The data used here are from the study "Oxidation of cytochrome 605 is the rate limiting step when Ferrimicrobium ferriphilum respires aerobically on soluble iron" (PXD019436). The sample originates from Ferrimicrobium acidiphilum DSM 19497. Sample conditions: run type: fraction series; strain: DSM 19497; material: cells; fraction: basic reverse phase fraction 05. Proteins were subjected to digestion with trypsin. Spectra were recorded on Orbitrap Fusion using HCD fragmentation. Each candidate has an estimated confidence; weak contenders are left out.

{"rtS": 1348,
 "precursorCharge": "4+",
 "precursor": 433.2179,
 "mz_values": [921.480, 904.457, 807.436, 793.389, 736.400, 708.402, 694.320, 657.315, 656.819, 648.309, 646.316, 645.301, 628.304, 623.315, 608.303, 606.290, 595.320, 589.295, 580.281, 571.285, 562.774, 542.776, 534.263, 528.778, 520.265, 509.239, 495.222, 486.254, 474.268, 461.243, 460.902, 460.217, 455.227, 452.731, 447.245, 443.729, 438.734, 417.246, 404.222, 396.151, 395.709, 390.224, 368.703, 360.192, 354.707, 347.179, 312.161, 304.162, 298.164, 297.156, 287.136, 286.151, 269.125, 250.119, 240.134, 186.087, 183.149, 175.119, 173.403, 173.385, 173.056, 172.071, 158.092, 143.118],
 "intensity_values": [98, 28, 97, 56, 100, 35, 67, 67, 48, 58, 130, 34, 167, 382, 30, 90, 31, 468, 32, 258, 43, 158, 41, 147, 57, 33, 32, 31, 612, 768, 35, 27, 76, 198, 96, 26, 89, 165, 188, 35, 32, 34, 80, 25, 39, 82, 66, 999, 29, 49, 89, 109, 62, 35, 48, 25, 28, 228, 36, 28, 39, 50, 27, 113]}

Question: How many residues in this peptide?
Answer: Its length is 15 residues.

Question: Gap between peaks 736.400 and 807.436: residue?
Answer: A gap of 71.036 fits alanine (A), residue mass 71.037.

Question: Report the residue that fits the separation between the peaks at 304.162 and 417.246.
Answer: The distance between the peaks is 113.084, which fits the residue mass of leucine or isoleucine (L/I), 113.084.

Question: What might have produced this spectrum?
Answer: KVEEHIANYGDGIER
Certainty: very high

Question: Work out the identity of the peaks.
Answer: 158.092 -> y1-17 | 173.056 -> int GD | 175.119 -> y1 | 186.087 -> int AN | 286.151 -> y2-18 | 287.136 -> y2-17 | 304.162 -> y2 | 312.161 -> b5^2+ | 360.192 -> b6-17^2+ | 368.703 -> b6^2+ | 395.709 -> b7-17^2+ | 396.151 -> int EEH | 404.222 -> b7^2+ | 417.246 -> y3 | 452.731 -> b8-17^2+ | 461.243 -> b8^2+ | 474.268 -> y4 | 486.254 -> b4 | 495.222 -> int VEEH | 509.239 -> int EEHI | 534.263 -> b9-17^2+ | 542.776 -> b9^2+ | 562.774 -> b10-17^2+ | 571.285 -> b10^2+ | 589.295 -> y5 | 595.320 -> a5 | 606.290 -> b5-17 | 623.315 -> b5 | 628.304 -> y6-18 | 646.316 -> y6 | 648.309 -> b12-18^2+ | 657.315 -> b12^2+ | 708.402 -> a6 | 736.400 -> b6 | 807.436 -> b7 | 904.457 -> b8-17 | 921.480 -> b8

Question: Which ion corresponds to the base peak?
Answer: Identity of m/z 304.162: y2 - the last 2 residues (ER), charge 1+.

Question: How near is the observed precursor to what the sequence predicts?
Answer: The calculated m/z comes out at 433.2181, for an error of -0.4 ppm.

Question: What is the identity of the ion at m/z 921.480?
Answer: m/z 921.480, ion b8, the first 8 residues (KVEEHIAN), charge 1+.